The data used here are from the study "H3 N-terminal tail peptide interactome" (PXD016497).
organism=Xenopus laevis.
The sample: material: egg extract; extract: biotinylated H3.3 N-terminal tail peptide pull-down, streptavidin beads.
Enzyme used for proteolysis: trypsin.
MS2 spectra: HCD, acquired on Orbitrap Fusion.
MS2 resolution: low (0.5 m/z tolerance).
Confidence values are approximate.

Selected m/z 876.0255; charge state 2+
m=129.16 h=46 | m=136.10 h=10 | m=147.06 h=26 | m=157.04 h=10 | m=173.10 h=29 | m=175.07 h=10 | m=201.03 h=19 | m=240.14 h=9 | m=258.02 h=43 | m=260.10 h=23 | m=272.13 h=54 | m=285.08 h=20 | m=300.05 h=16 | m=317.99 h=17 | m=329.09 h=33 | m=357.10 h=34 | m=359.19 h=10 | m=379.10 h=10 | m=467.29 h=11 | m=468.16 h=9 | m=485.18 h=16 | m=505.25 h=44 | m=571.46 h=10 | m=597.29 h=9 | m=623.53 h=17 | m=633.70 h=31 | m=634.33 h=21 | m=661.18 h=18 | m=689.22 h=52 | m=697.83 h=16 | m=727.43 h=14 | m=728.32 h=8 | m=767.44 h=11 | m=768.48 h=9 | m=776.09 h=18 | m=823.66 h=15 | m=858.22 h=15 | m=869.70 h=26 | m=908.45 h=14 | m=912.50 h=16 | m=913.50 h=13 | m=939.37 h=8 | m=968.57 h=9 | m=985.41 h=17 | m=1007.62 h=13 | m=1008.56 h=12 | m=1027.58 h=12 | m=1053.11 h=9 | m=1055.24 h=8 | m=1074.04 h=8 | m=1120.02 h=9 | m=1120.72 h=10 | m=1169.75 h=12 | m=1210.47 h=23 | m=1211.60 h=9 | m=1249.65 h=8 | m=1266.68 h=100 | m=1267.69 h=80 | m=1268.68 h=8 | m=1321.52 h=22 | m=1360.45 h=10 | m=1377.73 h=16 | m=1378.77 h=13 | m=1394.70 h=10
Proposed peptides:
1. TVGVQPAADGKGVIVVLK, confident, 99%
Mods: none
Calculated mass: 1750.0353 Da
Mass error: +0.7 ppm
Bonds covered: 12 of 17
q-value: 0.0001
Species: Xenopus laevis
Observed mass: 1750.036 Da
Peak annotations: y1-H2O at 129.16; y1 at 147.06; a2 at 173.10; b2 at 201.03; b3-H2O at 240.14; b3 at 258.02; y2 at 260.10; a4 at 329.09; b4 at 357.10; y3 at 359.19; b5 at 485.18; y10-H2O^2+ at 505.25; y5 at 571.46; y13^2+ at 633.70; y14^2+ at 697.83; y7 at 727.43; y7 M+1 at 728.32; y16^2+ at 776.09; y9 at 912.50; y10 at 1027.58; y12 at 1169.75; y13-NH3 at 1249.65; y13 at 1266.68; y13 M+1 at 1267.69; y14-NH3 at 1377.73; y14-NH3 M+1 at 1378.77; y14 at 1394.70